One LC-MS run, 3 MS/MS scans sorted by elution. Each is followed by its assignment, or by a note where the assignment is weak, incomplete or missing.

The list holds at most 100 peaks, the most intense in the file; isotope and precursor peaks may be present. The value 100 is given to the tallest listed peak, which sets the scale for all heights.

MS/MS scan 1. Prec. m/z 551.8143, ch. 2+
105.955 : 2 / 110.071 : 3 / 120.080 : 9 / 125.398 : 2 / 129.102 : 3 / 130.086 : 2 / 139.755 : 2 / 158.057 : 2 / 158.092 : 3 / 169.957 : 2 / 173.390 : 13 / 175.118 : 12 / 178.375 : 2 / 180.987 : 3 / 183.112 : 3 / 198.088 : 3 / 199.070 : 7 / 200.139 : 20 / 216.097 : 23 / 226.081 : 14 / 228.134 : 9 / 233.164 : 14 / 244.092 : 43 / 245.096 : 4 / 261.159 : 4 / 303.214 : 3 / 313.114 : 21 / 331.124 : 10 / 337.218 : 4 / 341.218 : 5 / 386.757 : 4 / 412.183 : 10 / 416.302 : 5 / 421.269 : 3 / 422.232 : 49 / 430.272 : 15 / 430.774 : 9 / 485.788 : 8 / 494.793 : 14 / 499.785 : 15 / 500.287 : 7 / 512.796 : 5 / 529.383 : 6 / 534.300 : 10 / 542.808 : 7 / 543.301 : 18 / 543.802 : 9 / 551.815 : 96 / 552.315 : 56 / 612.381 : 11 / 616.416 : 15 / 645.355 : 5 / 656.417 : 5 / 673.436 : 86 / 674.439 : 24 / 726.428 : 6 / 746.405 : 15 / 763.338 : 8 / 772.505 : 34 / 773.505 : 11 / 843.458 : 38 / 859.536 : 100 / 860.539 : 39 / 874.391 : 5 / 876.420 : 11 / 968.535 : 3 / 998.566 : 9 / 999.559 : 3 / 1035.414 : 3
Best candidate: no peptide assigned

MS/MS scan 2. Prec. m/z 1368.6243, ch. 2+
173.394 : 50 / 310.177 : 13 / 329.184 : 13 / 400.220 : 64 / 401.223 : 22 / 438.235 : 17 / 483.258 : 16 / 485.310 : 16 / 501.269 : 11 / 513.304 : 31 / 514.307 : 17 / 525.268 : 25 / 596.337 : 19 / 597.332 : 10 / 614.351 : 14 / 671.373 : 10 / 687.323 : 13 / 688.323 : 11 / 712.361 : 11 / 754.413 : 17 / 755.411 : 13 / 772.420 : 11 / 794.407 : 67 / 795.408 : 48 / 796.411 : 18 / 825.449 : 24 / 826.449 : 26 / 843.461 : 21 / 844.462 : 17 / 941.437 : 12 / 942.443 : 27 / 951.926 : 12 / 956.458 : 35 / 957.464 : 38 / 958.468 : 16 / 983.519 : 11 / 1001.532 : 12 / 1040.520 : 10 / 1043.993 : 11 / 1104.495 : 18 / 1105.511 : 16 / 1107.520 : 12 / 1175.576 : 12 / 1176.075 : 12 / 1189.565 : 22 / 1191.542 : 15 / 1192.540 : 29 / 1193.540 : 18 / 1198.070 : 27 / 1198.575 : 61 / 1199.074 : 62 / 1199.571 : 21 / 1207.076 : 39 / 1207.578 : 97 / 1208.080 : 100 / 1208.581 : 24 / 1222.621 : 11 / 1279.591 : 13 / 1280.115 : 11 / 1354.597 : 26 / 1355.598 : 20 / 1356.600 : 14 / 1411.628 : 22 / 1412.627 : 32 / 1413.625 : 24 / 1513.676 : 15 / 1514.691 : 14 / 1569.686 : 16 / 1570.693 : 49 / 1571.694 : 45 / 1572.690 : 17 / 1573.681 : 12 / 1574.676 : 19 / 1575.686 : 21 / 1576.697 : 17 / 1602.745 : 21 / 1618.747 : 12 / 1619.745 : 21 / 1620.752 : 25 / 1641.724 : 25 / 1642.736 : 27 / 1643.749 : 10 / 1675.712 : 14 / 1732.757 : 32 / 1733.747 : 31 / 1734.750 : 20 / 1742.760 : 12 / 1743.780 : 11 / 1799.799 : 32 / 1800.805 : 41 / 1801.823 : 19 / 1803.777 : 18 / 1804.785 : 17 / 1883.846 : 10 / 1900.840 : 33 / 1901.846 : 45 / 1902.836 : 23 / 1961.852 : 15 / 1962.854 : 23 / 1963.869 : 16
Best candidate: unidentified

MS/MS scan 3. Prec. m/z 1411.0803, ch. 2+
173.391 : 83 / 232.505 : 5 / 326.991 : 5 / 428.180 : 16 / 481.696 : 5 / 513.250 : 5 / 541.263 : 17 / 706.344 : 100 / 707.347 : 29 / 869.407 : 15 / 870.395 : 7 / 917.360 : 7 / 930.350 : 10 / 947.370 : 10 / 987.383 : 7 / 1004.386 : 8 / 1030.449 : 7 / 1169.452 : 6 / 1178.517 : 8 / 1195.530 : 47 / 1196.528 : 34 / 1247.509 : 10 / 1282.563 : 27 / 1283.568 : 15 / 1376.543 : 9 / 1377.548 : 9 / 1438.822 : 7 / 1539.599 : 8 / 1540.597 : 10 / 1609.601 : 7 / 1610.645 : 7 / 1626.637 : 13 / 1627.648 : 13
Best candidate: no confident match

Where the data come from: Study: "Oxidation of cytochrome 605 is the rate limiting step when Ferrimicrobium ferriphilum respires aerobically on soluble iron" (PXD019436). The sample derives from Ferrimicrobium acidiphilum DSM 19497. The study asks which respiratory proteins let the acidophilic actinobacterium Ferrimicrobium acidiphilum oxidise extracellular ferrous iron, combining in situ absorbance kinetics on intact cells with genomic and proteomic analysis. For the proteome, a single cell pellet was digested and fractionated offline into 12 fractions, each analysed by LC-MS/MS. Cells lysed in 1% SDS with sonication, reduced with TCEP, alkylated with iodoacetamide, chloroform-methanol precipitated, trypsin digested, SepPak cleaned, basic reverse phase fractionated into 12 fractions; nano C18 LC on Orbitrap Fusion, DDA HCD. The sample: run type: fraction series; strain: DSM 19497; material: cells; fraction: basic reverse phase fraction 11. Enzyme: trypsin. Fragmentation by HCD; spectra measured on Orbitrap Fusion.